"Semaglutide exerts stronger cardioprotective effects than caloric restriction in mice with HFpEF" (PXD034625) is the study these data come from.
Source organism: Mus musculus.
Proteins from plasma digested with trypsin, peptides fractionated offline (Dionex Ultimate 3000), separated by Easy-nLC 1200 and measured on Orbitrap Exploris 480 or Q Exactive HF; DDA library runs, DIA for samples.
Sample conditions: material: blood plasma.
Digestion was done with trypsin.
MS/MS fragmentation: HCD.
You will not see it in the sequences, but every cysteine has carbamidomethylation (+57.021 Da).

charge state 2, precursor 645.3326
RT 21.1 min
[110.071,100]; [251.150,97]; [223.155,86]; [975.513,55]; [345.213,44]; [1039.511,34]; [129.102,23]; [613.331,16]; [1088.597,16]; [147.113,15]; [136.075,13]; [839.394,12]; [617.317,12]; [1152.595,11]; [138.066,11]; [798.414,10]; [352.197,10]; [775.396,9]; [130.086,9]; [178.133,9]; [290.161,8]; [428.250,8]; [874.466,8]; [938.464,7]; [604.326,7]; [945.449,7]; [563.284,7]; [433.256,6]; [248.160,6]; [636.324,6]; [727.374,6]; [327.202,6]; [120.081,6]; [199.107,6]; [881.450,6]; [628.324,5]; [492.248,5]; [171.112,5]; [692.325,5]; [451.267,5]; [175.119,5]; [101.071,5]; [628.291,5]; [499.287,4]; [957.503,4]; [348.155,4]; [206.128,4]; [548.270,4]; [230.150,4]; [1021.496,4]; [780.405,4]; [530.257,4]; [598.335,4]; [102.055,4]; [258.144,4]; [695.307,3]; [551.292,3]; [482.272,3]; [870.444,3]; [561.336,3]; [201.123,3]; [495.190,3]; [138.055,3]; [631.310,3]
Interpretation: HLTVFEAM[Oxidation]PTK
Certainty: 99%
Alternative assignments: none found
Modified residues: oxidation on M8 | Molecular formula: C58H92N14O17S | Share of listed intensity explained: 85% | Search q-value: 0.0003 | Species: Mus musculus | Measured neutral mass: 1288.651 Da | Order taken from the database: none
Labelled peaks:
[110.071,100] (imm H); [251.150,97] (b2); [223.155,86] (a2); [975.513,55] (y9-CH4SO); [345.213,44] (y3); [1039.511,34] (y9); [129.102,23] (y1-H2O); [613.331,16] (p-CH4SO++); [1088.597,16] (y10-CH4SO); [147.113,15] (y1); [136.075,13] (none); [839.394,12] (y7); [617.317,12] (none); [1152.595,11] (y10); [138.066,11] (none); [798.414,10] (b7); [352.197,10] (b3); [775.396,9] (y7-CH4SO); [130.086,9] (y1-NH3); [178.133,9] (none); [290.161,8] (none); [428.250,8] (y4-CH4SO); [874.466,8] (y8-CH4SO); [938.464,7] (y8); [604.326,7] (none); [945.449,7] (b8); [563.284,7] (y5); [433.256,6] (b4-H2O); [248.160,6] (y2); [636.324,6] (p-H2O++); [727.374,6] (b6); [327.202,6] (y3-H2O); [120.081,6] (imm F); [199.107,6] (internal PT); [881.450,6] (b8-CH4SO); [628.324,5] (none); [492.248,5] (y4); [171.112,5] (internal PT-CO); [692.325,5] (y6); [451.267,5] (b4); [175.119,5] (none); [101.071,5] (none); [628.291,5] (none); [499.287,4] (y5-CH4SO); [957.503,4] (none); [348.155,4] (internal FEA); [206.128,4] (none); [548.270,4] (none); [230.150,4] (y2-H2O); [1021.496,4] (y9-H2O); [780.405,4] (b7-H2O); [530.257,4] (none); [598.335,4] (b5); [102.055,4] (imm E); [258.144,4] (none); [695.307,3] (none); [551.292,3] (none); [482.272,3] (none); [870.444,3] (none); [561.336,3] (none); [201.123,3] (internal TV); [495.190,3] (internal FEAM[Oxidation]); [138.055,3] (none); [631.310,3] (none)